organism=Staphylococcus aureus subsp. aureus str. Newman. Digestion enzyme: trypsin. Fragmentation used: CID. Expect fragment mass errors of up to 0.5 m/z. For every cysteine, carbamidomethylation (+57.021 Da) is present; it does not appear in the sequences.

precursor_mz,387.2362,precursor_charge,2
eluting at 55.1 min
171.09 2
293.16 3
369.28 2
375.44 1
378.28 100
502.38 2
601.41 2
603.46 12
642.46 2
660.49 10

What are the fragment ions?
502.38 y4
603.46 y5
660.49 y6
171.09 b2
293.16 y5-18^2
642.46 y6-18
601.41 b6-18
378.28 parent-18^2

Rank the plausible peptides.
LGTSFLK[+8.0142] 98%

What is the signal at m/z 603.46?
The peak at m/z 603.46 comes from y5, that is, the last 5 residues (TSFLK), charge 1+.